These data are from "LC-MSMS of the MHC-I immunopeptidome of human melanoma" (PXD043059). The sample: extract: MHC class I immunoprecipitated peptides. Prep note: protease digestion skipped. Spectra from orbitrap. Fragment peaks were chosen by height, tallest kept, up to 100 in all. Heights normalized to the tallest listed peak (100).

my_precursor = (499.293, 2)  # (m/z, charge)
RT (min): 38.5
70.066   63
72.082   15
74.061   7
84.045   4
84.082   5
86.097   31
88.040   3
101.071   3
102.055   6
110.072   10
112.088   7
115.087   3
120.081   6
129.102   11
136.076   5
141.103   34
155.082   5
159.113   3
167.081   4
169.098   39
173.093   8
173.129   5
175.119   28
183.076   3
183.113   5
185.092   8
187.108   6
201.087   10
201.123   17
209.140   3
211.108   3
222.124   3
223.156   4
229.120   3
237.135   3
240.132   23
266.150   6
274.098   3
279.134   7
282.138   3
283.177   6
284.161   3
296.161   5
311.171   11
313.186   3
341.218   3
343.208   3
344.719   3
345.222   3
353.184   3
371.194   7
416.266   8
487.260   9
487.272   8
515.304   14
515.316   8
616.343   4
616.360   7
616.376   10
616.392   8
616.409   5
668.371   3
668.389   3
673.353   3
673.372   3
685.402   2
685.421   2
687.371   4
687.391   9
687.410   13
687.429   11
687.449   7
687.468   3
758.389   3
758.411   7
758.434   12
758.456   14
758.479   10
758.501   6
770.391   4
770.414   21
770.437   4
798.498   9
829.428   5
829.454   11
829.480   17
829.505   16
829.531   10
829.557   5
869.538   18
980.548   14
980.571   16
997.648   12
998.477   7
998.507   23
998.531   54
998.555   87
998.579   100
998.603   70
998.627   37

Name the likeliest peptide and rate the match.
APAAATVAVAR - firm, 99%

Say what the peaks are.
175.119 = y1, 345.222 = y3, 416.266 = y4, 616.376 = y6, 687.410 = y7, 758.456 = y8, 829.480 = y9, 169.098 = b2, 240.132 = b3, 311.171 = b4, 222.124 = b3-H2O, 141.103 = a2, 283.177 = a4, 341.218 = int VAVA, 70.066 = immonium P, 72.082 = immonium V, 74.061 = immonium T, 112.088 = immonium R-NH3

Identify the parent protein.
Zinc finger RNA-binding protein (ZFR, Q96KR1), residues 81 to 91.

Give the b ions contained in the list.
b2, b3 and b4.

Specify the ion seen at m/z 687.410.
The ion y7 accounts for m/z 687.410: the last 7 residues (ATVAVAR), charge 1+.

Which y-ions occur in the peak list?
y1, y3, y4, y6, y7, y8 and y9.